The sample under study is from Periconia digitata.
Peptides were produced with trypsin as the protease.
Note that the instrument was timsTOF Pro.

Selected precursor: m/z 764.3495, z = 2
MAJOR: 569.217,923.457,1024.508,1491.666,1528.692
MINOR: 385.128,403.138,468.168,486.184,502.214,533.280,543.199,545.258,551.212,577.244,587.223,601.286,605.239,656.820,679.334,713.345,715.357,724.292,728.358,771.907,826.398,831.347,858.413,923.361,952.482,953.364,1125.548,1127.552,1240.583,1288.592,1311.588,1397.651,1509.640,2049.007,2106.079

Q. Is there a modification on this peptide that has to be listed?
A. No, nothing to report.

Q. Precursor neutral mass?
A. The expression (m/z − 1.00728) × 2 evaluates to 1526.684 Da.

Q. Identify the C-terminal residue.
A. Residue: arginine (R).

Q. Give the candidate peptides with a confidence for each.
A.
#1 ESADTTPFFDELR [secure, 99%]

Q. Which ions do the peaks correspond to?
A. 385.13 [b4-H2O+], 403.14 [b4+], 486.18 [b5-H2O+], 577.24 [a6+], 587.22 [b6-H2O+], 605.24 [b6+], 679.33 [y5+], 826.40 [y6+], 831.35 [b8-H2O+], 923.46 [y7+], 1024.51 [y8+], 1125.55 [y9+], 1240.58 [y10+], 1311.59 [y11+]